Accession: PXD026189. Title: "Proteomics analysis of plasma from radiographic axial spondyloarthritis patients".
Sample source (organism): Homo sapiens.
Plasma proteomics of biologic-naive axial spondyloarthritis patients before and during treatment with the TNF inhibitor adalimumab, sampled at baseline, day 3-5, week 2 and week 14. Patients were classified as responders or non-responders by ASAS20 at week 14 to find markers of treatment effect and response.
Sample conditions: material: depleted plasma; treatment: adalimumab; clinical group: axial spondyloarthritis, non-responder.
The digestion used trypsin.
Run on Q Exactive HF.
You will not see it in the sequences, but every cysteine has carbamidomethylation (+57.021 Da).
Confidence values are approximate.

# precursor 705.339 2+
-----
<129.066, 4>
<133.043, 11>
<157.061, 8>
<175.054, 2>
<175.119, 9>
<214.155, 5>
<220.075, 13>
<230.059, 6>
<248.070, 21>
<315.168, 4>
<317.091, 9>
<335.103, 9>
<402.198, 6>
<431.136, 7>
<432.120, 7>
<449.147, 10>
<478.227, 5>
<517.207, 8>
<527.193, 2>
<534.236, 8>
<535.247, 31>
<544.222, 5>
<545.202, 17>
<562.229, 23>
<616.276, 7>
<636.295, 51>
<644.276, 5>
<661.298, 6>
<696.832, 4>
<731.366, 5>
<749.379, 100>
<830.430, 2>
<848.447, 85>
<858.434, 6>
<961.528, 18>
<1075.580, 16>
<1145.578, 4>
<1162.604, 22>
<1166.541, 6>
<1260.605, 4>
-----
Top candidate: CSSNLVLTGSSER
Match confidence: 0.99
Modified residues: only the fixed ones
Monoisotopic mass: 1408.6616 Da
Explained intensity: 91%
Neutral mass: 1408.663 Da
Order taken from the database: C1-S2, S10-E12
Identified fragments: 133.043 a1; 175.119 y1; 220.075 a2; 230.059 b2-H2O; 248.070 b2; 315.168 SNL internal; 317.091 b3-H2O; 335.103 b3; 402.198 SSNL internal; 431.136 b4-H2O; 432.120 b4-NH3; 449.147 b4; 478.227 y4; 534.236 a5; 535.247 y5; 544.222 b5-H2O; 545.202 b5-NH3; 562.229 b5; 636.295 y6; 644.276 b6-NH3; 661.298 b6; 696.832 prec-NH3 2+; 731.366 y7-H2O; 749.379 y7; 830.430 y8-H2O; 848.447 y8; 961.528 y9; 1075.580 y10; 1145.578 y11-NH3; 1162.604 y11